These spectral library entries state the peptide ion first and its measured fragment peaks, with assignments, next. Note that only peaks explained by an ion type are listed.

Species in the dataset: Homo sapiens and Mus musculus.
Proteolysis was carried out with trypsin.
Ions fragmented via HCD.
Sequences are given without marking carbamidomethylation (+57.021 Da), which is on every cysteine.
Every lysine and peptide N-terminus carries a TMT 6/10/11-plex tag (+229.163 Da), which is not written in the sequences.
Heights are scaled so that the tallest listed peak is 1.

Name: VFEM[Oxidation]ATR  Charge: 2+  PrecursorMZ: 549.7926
[
(158.092 0.035) y1-NH3
(175.119 0.123) y1
(230.170 0.152) tag ion
(259.140 0.056) y2-NH3
(276.166 0.019) y2
(301.244 0.087) a1
(329.239 0.101) b1
(330.178 0.013) y3-NH3
(347.203 0.020) y3
(430.241 0.059) y4-CH4SO
(448.312 0.066) a2
(476.307 0.051) b2
(494.241 0.023) y4
(517.795 1.000) precursor-CH4SO++
(559.282 0.013) y5-CH4SO
(577.354 0.050) a3
(605.349 0.090) b3
(688.386 0.071) b4-CH4SO
(706.352 0.068) y6-CH4SO
(752.384 0.014) b4
(759.422 0.055) b5-CH4SO
]
Posterior probability: 99%

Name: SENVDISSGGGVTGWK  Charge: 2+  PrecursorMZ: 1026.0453
[
(230.169 0.928) tag ion
(289.203 0.055) a1
(317.202 0.212) b1
(376.275 0.517) y1
(418.247 0.108) a2
(446.244 0.242) b2
(532.293 0.096) a3
(560.286 0.406) b3
(562.352 0.126) y2
(619.375 0.377) y3
(631.359 0.183) a4
(659.352 0.178) b4
(720.422 0.266) y4
(774.381 1.000) b5
(876.519 0.078) y6
(887.466 0.223) b6
(974.493 0.119) b7
(990.554 0.160) y8
(1077.586 0.148) y9
(1164.618 0.286) y10
(1232.586 0.144) b11
(1277.703 0.190) y11
(1303.664 0.077) a12
(1331.660 0.084) b12
(1392.730 0.156) y12
(1432.696 0.061) b13
]
Posterior probability: 99%